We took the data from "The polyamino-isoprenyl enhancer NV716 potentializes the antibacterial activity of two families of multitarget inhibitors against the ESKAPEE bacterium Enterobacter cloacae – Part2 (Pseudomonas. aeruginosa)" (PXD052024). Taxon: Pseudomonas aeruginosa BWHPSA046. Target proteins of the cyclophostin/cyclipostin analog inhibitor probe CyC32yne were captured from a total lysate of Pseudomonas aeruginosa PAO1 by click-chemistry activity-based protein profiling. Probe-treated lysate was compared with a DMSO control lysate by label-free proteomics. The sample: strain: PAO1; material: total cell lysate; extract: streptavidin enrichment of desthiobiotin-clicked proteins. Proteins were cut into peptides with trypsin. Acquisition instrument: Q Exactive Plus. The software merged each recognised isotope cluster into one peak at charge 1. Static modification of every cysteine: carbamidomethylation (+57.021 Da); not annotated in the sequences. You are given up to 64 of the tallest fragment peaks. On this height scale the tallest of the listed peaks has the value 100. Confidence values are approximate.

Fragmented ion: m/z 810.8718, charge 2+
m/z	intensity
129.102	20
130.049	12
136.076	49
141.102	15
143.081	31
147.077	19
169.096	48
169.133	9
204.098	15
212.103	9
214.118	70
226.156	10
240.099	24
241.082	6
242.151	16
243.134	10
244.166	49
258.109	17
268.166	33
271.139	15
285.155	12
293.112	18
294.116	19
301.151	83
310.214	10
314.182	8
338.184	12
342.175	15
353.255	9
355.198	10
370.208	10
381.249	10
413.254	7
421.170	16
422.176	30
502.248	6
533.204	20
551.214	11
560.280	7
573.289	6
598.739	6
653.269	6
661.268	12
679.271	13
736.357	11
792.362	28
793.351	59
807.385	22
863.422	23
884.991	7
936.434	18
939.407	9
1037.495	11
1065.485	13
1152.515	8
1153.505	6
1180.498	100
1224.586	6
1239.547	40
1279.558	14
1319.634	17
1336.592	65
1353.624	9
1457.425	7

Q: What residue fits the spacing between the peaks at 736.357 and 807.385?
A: A difference of 71.028 is observed; it matches alanine (A), residue mass 71.037.

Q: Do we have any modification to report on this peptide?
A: No modifications to list.

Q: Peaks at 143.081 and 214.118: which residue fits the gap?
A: Here the gap is 71.037, a match for alanine (A) with its residue mass of 71.037.

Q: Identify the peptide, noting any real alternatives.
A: AAAAGVDEEAYAEEPK - high

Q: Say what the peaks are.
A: 244.166 y(2) +PK, 502.248 y(4) +EE, 573.289 y(5) +A, 736.357 y(6) +Y, 807.385 y(7) +A, 936.434 y(8) +E, 1065.485 y(9) +E, 1180.498 y(10) +D, 1279.558 y(11) +V, 1336.592 y(12) +G, 143.081 b(2) +AA, 214.118 b(3) +A, 285.155 b(4) +A, 342.175 b(5) +G, 129.102 y(1)-H2O, 226.156 y(2)-H2O, 355.198 y(3)-H2O, 314.182 a(5), 271.139 internal AAAG, 136.076 immonium Y

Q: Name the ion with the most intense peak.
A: The peak at m/z 1180.498 comes from y(10), that is, the last 10 residues (DEEAYAEEPK), charge 1+.

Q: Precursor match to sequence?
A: Error -1.5 ppm vs. calculated m/z 810.8730.

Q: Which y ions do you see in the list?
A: y2, y4, y5, y6, y7, y8, y9, y10, y11 and y12.

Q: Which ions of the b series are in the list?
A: b2, b3, b4 and b5.